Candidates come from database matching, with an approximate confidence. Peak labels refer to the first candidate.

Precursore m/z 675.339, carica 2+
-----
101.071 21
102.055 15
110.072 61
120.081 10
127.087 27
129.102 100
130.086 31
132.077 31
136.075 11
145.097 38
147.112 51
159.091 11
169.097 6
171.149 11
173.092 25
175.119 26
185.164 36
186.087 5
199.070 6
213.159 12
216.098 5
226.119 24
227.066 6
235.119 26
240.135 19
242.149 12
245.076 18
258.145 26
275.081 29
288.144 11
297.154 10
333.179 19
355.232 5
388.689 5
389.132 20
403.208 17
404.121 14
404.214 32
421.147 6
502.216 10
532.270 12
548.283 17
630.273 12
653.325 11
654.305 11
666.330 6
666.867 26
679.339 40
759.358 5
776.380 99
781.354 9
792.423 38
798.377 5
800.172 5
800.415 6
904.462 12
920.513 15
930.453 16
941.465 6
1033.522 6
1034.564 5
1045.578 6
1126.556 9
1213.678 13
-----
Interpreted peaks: [(147.112, "y1"), (333.179, "y3"), (404.214, "y4"), (532.270, "y5"), (679.339, "y6"), (792.423, "y7"), (920.513, "y8"), (1034.564, "y9"), (245.076, "b2"), (129.102, "y1-H2O"), (130.086, "y1-NH3"), (258.145, "y2-H2O"), (227.066, "b2-H2O"), (653.325, "b6-H2O"), (654.305, "b6-NH3"), (102.055, "a1"), (666.330, "p-H2O 2+"), (101.071, "imm. Q"), (120.081, "imm. F")]
Sequence: EDANKLFQAGEK
P(correct): 99%
Explained intensity: 38%; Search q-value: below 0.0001; Protein: Annexin (DPMN_036687, A0A9D4RP24); Organism: Dreissena polymorpha; Observed mass: 1348.663 Da

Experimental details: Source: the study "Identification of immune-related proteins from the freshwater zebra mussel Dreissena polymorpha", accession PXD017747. Taxon: Dreissena polymorpha. The digestion used trypsin. Instrument | Q Exactive HF.